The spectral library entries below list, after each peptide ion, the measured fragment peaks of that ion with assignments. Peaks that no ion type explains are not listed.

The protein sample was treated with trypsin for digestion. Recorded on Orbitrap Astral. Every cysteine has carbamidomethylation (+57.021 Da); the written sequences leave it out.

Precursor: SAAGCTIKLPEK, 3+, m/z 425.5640
129.1022 18 y1-18
130.0861 19 y1-17
131.0813 100 a2
133.0430 9 immonium C(cam)
147.1126 24 y1
159.0762 35 b2
373.2083 27 y3
486.2906 17 y4
494.7776 22 y8^2
523.2881 20 y9^2
558.8068 59 y10^2
614.3862 10 y5
828.5173 10 y7
829.5219 11 y7 M+1
Probability: 99%

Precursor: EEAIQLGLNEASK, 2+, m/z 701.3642
129.1021 18 y1-18
157.1335 27 int AI-28
185.1286 13 int AI
231.0972 15 a2
234.1446 14 y2
241.0812 24 b2-18
242.1495 23 int IQ
259.0922 35 b2
305.1820 15 y3
312.1185 34 b3-18
313.1866 19 int AIQ
330.1288 63 b3
425.2031 28 b4-18
443.2136 18 b4
548.2666 16 y5
661.3508 14 y6
666.3484 13 b6-18
718.3723 100 y7
831.4561 72 y8
942.4869 44 y9-17
959.5145 38 y9
1072.5979 21 y10
Probability: 99%

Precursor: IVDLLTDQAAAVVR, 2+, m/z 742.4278
175.1182 31 y1
185.1645 60 a2
197.1279 22 int LT-18
213.1594 22 b2
215.1385 28 int LT
229.1177 30 int DL
328.1861 98 b3
413.2758 21 a4
441.2692 24 b4
586.3654 29 y6
714.4245 22 y7
829.4514 41 y8
930.4982 100 y9
1043.5806 32 y10
1271.6953 32 y12
Probability: 99%

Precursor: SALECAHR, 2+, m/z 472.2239
131.0814 40 a2
159.0762 45 b2
175.1192 28 y1
312.1774 29 y2
393.1900 33 y6^2
543.2436 70 y4
672.2878 100 y5
785.3713 34 y6
Probability: 99%

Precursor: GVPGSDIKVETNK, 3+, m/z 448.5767
129.1021 100 a2
147.1127 8 y1
155.0814 9 int PG
157.0971 17 b2
242.1131 8 int PGS
357.1402 43 int PGSD
359.7078 11 y6^2
362.2034 9 y3
396.5467 38 y11^3
416.2498 31 y7^2
491.2457 8 y4
545.7905 24 y10^2
590.3138 35 y5
594.3162 92 y11^2
Probability: 99%